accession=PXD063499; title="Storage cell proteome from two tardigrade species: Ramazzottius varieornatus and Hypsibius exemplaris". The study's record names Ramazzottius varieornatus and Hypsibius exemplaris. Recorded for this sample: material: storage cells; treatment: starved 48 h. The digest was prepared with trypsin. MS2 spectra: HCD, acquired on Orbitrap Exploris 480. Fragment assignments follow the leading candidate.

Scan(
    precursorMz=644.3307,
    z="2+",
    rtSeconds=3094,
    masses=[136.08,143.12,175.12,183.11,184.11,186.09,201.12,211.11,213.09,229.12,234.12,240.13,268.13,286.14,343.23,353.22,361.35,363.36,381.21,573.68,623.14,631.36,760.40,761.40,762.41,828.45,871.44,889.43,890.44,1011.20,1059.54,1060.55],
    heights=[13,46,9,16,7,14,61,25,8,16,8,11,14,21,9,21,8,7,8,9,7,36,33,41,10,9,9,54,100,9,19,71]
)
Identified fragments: {"175.12": "y1 +R", "631.36": "y6", "760.40": "y7 +E", "889.43": "y8 +E", "1059.54": "y10 +GI", "229.12": "b2 +EV", "286.14": "b3 +G", "211.11": "b2-H2O", "268.13": "b3-H2O", "381.21": "b4-H2O", "201.12": "a2"}
Match: EVGIEEGSNVVR
Reliability: 99%
Calculated monoisotopic mass: 1286.6466 Da
Precursor mass error: +0.2 ppm
Matched intensity: 41%
Bond coverage: 6 of 11
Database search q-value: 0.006
Species: Ramazzottius varieornatus
Order taken from the database: E1-V2, G7-V11